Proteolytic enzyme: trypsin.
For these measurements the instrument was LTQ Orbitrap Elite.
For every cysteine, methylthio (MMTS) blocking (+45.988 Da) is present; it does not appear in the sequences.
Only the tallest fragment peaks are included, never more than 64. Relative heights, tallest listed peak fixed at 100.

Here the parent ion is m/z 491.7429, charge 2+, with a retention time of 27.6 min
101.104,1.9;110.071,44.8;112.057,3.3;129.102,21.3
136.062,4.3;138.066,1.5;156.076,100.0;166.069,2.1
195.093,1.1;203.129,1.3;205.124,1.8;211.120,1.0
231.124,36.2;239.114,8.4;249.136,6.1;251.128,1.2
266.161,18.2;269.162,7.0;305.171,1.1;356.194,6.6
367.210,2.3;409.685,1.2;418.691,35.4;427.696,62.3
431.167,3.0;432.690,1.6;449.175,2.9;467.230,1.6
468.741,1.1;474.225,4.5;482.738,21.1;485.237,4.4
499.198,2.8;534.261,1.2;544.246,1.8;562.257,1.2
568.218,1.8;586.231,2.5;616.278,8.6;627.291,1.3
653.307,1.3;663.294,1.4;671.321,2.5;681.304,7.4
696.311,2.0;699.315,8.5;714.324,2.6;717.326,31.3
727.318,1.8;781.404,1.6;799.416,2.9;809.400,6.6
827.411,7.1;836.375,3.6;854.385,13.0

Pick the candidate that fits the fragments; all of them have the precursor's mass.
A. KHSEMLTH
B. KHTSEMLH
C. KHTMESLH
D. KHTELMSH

Answer: C
Counting the matched b and y ions gives 7 for A, 10 for B, 13 for C and 9 for D.

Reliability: 0.99
Annotation:
156.076 → y1+
427.696 → y7++
110.071 → H immonium
418.691 → y7-H2O++
717.326 → y6+
482.738 → precursor-H2O++
266.161 → b2+
854.385 → y7+
616.278 → y5+
699.315 → y6-H2O+
239.114 → internal HT
827.411 → b7+
269.162 → y2+
356.194 → y3+
809.400 → b7-H2O+
249.136 → b2-NH3+
485.237 → y4+
836.375 → y7-H2O+
799.416 → a7+
449.175 → internal TMES
499.198 → internal HTME
714.324 → b6+
367.210 → b3+
696.311 → b6-H2O+
467.230 → y4-H2O+
138.066 → y1-H2O+
627.291 → b5+
211.120 → internal HT-CO